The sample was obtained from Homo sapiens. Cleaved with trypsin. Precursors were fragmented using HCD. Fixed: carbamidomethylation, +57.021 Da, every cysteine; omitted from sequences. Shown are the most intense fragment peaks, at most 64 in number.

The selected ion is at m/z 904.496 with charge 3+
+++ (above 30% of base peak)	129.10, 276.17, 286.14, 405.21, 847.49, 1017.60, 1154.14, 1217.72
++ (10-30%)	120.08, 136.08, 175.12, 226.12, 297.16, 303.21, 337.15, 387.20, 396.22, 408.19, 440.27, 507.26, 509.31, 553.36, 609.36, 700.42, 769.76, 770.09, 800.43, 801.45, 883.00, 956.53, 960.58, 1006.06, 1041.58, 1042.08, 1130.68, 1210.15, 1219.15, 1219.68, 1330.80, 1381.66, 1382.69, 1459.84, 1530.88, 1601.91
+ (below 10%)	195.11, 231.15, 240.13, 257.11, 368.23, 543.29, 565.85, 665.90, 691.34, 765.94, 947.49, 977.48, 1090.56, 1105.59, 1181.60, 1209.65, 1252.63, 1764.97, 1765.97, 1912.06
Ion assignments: 175.12 y1 +R, 303.21 y2 +K, 440.27 y3 +H, 553.36 y4 +L, 700.42 y5 +F, 847.49 y6 +F, 960.58 y7 +L, 1017.60 y8 +G, 509.31 y8^2, 1130.68 y9 +I, 565.85 y9^2, 1217.72 y10 +S, 609.36 y10^2, 1330.80 y11 +I, 665.90 y11^2, 1459.84 y12 +E, 1530.88 y13 +A, 765.94 y13^2, 1601.91 y14 +A, 1764.97 y15 +Y, 883.00 y15^2, 1912.06 y16 +F, 956.53 y16^2, 1006.06 y17^2 +V, 1041.58 y18^2 +A, 1154.14 y20^2 +PQ, 769.76 y20^3, 276.17 b2 +FK, 405.21 b3 +E, 800.43 b7, 947.49 b8 +F, 1181.60 b10 +YA, 1252.63 b11 +A, 1381.66 b12 +E, 691.34 b12^2, 1209.65 y21-18^2, 1210.15 y21-17^2, 387.20 b3-18, 226.12 int PQ, 297.16 int PQA, 396.22 int PQAV, 543.29 int PQAVF, 120.08 imm F, 136.08 imm Y, 770.09 y20^3 M+1, 1042.08 y18^2 M+1, 1765.97 y15 M+1
Assignment: FKEPQAVFYAAEISIGLFFLHKR
Certainty: 0.99
Modifications: none
Share of listed intensity explained: 78%
Source protein: Protein kinase C alpha type (PRKCA, P17252)
Position in protein: 435-457
Taxon: Homo sapiens
Observed mass: 2710.466 Da